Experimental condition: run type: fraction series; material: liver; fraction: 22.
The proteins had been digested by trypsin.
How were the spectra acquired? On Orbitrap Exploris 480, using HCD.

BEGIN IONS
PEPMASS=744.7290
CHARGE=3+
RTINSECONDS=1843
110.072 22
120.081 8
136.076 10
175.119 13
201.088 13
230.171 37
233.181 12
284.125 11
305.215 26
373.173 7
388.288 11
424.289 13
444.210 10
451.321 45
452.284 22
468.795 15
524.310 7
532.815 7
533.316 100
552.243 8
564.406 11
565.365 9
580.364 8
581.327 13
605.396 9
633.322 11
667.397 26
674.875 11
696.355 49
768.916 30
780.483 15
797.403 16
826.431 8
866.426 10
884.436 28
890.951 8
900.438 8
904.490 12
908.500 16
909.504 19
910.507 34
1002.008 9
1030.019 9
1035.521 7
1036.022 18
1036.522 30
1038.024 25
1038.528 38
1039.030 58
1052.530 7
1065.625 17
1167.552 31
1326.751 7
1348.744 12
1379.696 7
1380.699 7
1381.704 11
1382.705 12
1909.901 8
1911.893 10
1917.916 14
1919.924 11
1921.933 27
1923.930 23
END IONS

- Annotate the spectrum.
  y6(2+) at 533.316, b3 at 696.355, y1 at 451.321, b8 at 1167.552, y11(2+) at 768.916, b5 at 884.436, tag ion at 305.215, y3 at 667.397, b1 at 452.284, y6 at 1065.625, b4 at 797.403, y4 at 780.483, y5(2+) at 468.795, b2 at 581.327, a1 at 424.289, y9 at 1348.744, PAD internal at 284.125, y9(2+) at 674.875, b5-H2O at 866.426, y12(2+) at 826.431, Imm-F at 120.081, y2 at 580.364, y13(2+) at 890.951, b7 at 1052.530, y6-H2O(2+) at 524.310

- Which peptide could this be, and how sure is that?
  (+304.21)-FEDTSPADERLSEK(+304.21) (99%)

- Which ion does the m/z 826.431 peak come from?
  Peak m/z 826.431 -> y12(2+): the last 12 residues (DTSPADERLSEK), charge 2+.